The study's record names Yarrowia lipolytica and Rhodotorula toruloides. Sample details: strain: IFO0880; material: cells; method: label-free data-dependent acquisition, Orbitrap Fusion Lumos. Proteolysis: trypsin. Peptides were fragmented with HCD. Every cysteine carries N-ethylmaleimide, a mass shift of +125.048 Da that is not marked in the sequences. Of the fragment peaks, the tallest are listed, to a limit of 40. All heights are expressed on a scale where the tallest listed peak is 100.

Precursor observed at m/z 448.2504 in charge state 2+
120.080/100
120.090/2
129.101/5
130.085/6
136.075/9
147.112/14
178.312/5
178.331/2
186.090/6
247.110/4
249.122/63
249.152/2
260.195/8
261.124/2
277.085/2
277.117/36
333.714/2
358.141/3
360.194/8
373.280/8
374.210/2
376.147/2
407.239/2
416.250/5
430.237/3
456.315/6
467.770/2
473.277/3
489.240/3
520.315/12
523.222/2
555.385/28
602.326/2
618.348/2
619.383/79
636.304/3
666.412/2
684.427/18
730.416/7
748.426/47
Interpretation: FEVM[+15.9949]LLK
Posterior probability: 99%
PTMs: oxidation on M4
Precursor error: -2.5 ppm
Precursor neutral mass: 894.486 Da
Order not fixed by the main ion series: none
Peak assignments: Imm-F = 120.080, y5 = 619.383, a2 = 249.122, y6 = 748.426, b2 = 277.117, y5-CH4SO = 555.385, y6-CH4SO = 684.427, y1 = 147.112, y4 = 520.315, y3 = 373.280, int VM[+15.9949]L = 360.194, y2 = 260.195, y6-H2O = 730.416, y1-NH3 = 130.085, y4-CH4SO = 456.315, y1-H2O = 129.101, precursor-CH4SO^2 = 416.250, int VM[+15.9949] = 247.110, int VM[+15.9949]LL = 473.277, b5 = 636.304, int EVM[+15.9949]L = 489.240, int M[+15.9949]L = 261.124, int M[+15.9949]LL = 374.210, b4 = 523.222